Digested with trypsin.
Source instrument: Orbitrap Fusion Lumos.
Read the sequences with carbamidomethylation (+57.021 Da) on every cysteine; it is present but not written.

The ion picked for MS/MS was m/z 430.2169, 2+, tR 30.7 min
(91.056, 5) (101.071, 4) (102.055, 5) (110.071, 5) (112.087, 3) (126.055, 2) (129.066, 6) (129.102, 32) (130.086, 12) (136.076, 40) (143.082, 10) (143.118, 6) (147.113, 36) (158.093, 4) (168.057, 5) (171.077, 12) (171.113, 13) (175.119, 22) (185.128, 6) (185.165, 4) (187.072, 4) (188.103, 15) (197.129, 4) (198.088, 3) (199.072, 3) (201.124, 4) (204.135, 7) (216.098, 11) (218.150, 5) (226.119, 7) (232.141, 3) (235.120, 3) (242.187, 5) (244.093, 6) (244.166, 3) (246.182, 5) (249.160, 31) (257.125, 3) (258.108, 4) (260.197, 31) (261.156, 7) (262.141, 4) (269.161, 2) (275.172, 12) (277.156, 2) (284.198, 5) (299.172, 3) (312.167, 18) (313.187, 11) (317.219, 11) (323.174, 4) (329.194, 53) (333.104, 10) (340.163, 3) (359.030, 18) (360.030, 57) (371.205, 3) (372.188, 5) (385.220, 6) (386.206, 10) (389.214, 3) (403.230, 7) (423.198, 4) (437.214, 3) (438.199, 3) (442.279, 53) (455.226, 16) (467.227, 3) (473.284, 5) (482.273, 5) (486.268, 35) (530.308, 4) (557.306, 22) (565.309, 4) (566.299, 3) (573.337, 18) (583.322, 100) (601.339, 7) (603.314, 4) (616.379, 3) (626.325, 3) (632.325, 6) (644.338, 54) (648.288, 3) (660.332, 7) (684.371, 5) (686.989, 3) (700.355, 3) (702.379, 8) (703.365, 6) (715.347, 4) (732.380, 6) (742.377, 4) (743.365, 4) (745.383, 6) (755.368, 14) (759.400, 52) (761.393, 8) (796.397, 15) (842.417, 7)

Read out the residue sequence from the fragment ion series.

With m/z 430.2169 and charge 2+, the precursor has a neutral mass of 858.419 Da.

The y ladder begins at 19.018 (water plus a proton) and is read from the C-terminus:
y1 175.119: +156.101 = R
y2 232.141: +57.022 = G
y3 329.194: +97.053 = P
y4 442.279: +113.085 = L/I
y5 557.306: +115.027 = D
y6 644.338: +87.032 = S
y7 745.383: +101.045 = T
Beyond the last y ion, up to the whole peptide (MH+): 114.04 = N

Record: peptide NTSDIPGR, matched; mass 858.420 Da, calculated. Telling L from I takes more than these masses.

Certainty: 0.99
Peak assignments: 112.087 is immonium R-NH3, 158.093 is y1-NH3, 175.119 is y1, 188.103 is a2, 198.088 is b2-H2O, 199.072 is b2-NH3, 216.098 is b2, 232.141 is y2, 312.167 is y3-NH3, 329.194 is y3, 442.279 is y4, 557.306 is y5, 626.325 is y6-H2O, 644.338 is y6, 745.383 is y7
Probable second peptide in the scan: VGEGLQGAK/2 at m/z 429.74, with 147.113 is y1, 218.150 is y2, 275.172 is y3, 403.230 is y4, 573.337 is y6, 702.379 is y7, 759.400 is y8